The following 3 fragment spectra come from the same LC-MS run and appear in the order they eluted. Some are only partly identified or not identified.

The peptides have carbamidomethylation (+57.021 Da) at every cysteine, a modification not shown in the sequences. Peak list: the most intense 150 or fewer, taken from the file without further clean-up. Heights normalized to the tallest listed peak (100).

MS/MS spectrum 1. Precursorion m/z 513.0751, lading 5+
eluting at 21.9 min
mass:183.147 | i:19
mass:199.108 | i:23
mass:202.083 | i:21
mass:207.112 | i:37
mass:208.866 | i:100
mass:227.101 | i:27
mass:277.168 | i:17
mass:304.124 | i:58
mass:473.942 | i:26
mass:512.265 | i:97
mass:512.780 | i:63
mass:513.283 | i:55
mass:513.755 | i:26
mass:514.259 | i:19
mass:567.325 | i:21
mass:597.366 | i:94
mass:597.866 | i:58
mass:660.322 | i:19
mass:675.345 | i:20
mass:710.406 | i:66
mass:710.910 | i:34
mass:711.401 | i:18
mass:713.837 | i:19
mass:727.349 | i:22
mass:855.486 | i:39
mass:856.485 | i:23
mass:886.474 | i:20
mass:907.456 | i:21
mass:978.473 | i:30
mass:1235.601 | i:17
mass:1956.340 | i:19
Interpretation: SNVKPSMYAYPEPLKPPKKEEK via the M+1 peak 0.60
Ion assignments:
m/z 597.366: y10++
m/z 710.406: y12++
m/z 597.866: y10++ M+1
m/z 855.486: y7
m/z 710.910: y12++ M+1
m/z 978.473: b9
m/z 473.942: y12+++
m/z 856.485: y7 M+1
m/z 727.349: b7-NH3
m/z 202.083: b2

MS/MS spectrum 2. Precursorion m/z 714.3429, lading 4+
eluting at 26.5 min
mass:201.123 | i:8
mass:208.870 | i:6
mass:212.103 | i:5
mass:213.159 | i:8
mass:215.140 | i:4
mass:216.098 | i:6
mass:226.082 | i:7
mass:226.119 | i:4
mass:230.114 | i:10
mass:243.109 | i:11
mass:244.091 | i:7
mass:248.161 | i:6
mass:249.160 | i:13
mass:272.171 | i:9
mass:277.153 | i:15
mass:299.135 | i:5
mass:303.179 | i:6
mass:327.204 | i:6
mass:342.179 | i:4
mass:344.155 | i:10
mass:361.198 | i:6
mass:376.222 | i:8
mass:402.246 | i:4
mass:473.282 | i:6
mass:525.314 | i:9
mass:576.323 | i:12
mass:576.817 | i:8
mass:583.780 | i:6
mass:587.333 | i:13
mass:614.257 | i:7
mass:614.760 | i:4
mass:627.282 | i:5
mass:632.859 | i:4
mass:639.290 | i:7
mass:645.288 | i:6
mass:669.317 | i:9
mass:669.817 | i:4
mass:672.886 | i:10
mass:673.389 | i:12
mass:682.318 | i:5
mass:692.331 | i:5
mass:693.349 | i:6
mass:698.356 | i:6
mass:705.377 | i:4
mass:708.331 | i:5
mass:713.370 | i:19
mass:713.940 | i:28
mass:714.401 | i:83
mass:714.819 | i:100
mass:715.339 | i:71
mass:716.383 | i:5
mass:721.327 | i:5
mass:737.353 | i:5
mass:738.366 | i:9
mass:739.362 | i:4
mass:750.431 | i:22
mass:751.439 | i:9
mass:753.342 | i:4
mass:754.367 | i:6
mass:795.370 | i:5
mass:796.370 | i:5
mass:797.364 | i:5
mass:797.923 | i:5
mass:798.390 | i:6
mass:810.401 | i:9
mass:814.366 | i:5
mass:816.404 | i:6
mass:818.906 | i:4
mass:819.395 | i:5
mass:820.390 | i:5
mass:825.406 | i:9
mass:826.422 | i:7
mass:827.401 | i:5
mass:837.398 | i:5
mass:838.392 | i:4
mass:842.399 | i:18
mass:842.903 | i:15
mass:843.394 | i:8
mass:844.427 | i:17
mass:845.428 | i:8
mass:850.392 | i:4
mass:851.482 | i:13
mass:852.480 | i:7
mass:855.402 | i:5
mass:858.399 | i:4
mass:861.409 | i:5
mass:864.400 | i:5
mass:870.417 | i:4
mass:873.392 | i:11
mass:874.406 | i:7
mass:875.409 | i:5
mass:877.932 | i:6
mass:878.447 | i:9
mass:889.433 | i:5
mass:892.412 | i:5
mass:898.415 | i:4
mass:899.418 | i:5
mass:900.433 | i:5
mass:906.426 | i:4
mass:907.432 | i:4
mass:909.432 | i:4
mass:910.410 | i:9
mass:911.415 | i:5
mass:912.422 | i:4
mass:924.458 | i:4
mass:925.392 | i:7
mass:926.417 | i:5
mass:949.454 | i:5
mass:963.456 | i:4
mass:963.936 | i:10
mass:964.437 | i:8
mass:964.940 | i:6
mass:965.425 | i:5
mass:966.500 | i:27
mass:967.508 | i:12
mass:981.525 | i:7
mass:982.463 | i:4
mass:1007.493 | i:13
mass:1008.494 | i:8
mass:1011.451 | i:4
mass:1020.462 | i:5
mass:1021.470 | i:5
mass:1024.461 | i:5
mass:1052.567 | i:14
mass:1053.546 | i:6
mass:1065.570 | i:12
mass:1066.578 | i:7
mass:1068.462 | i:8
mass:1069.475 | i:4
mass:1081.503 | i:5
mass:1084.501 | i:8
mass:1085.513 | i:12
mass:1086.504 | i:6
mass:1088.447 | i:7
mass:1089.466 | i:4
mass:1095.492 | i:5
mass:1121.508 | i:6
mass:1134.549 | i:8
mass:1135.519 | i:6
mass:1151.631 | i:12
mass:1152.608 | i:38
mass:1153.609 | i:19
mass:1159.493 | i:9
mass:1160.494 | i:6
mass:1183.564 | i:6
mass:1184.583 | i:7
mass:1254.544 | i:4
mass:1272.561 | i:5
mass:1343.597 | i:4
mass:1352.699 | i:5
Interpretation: TGANPGFHEAVGDTM[+15.9949]SLSVDTPQHLQK via the M+1 peak 0.85
Modifications: oxidation on M15; Calculated mass: 2852.3399 Da; Cleavages seen: 12 of 26; Order not fixed by the main ion series: T1-A3, P5-F7, H8-V11, G12-D13, T14-M15, S16-L17, P22-Q23, H24-K27
Ion assignments:
m/z 1152.608: y10
m/z 966.500: y8
m/z 750.431: y6
m/z 1153.609: y10 M+1
m/z 851.482: y7
m/z 1065.570: y9
m/z 967.508: y8 M+1
m/z 243.109: internal GAN
m/z 230.114: b3
m/z 344.155: b4
m/z 525.314: y4
m/z 751.439: y6 M+1
m/z 852.480: y7 M+1
m/z 1066.578: y9 M+1
m/z 639.290: internal PGFHEA
m/z 1121.508: b12-NH3
m/z 877.932: y16-H2O++
m/z 645.288: b7
m/z 212.103: b3-H2O
m/z 1081.503: b11
m/z 837.398: y23+++
m/z 965.425: b10-NH3
m/z 627.282: b13++
m/z 1352.699: y12
m/z 963.456: y18-NH3++

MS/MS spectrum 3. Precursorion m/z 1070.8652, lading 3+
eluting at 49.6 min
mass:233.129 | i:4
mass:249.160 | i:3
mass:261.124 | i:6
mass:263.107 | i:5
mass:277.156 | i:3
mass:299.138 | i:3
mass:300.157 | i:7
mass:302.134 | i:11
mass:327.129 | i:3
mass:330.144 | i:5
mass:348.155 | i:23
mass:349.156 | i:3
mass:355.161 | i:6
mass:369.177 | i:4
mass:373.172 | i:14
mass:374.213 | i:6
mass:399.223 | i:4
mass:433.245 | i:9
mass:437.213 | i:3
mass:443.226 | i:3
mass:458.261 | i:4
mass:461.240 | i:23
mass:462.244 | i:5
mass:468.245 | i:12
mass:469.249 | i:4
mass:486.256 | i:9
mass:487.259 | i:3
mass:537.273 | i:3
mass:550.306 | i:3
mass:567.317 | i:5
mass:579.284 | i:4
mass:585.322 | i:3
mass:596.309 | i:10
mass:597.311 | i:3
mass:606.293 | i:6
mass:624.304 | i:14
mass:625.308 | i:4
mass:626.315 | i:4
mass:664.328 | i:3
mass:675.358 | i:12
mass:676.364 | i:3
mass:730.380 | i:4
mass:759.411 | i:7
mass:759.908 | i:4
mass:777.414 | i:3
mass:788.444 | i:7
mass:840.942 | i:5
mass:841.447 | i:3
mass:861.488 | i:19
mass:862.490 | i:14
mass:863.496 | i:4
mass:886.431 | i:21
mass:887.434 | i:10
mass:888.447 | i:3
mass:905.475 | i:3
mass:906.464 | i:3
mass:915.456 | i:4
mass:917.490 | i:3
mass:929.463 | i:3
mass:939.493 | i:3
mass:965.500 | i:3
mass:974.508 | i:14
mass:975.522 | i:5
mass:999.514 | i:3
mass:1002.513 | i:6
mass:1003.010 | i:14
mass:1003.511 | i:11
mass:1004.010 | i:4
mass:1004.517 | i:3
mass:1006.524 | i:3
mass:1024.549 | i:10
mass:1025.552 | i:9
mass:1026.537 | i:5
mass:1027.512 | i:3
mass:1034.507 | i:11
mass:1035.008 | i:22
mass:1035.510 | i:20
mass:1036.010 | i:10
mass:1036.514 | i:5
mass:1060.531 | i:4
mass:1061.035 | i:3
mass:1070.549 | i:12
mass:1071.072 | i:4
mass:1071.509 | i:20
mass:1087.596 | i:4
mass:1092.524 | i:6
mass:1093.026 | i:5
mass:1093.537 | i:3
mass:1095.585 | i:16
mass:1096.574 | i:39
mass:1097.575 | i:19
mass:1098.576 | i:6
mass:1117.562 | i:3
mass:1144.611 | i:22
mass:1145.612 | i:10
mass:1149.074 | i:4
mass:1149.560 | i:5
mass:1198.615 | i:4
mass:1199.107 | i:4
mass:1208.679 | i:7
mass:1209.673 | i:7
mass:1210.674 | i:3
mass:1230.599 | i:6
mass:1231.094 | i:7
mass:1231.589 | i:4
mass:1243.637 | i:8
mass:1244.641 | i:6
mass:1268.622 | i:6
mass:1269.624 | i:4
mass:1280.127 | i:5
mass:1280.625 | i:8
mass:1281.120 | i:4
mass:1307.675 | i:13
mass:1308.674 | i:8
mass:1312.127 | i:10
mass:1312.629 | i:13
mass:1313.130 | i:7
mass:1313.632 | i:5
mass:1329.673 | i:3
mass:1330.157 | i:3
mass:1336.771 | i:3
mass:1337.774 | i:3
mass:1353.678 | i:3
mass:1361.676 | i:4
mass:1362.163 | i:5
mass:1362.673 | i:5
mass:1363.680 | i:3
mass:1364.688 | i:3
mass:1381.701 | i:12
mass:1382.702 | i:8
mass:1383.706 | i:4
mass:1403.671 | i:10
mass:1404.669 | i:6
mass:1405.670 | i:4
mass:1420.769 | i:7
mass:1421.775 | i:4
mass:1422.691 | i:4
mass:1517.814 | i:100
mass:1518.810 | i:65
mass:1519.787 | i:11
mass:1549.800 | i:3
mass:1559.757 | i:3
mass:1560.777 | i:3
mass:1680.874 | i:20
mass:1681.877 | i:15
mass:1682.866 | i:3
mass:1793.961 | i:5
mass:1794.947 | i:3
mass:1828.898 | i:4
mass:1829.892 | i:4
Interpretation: DKYSGIIQSFEIPATGVCFPLPYGSATYK via the M+1 peak 0.99
Modifications: only the fixed ones; Calculated mass: 3208.5791 Da; Cleavages seen: 12 of 28; Order not fixed by the main ion series: D1-I6, S9-E11, P13-A14, G16-V17, P22-K29
Ion assignments:
m/z 1096.574: y10
m/z 886.431: y8
m/z 1097.575: y10 M+1
m/z 974.508: b9-H2O
m/z 1381.701: b12
m/z 887.434: y8 M+1
m/z 1403.671: y12
m/z 1382.702: b12 M+1
m/z 1243.637: y11
m/z 759.411: b7-H2O
m/z 1404.669: y12 M+1
m/z 1268.622: b11
m/z 1244.641: y11 M+1
m/z 1098.576: y10 M+2
m/z 1383.706: b12 M+2
m/z 1829.892: y17 M+1
m/z 1269.624: b11 M+1
m/z 1828.898: y17
m/z 1405.670: y12 M+2
m/z 664.328: b6
m/z 1559.757: y14
m/z 999.514: y9
m/z 777.414: b7
m/z 1549.800: b14
m/z 487.259: internal FEIP
m/z 905.475: b8
m/z 1027.512: y19-NH3++

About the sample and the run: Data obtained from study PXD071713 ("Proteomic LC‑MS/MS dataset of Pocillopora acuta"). In terms of species, the sample is from Pocillopora acuta. Sample details: material: whole larvae (pool of 10); time: stage 4 settler. Enzyme: trypsin. Acquired on Q Exactive HF with HCD.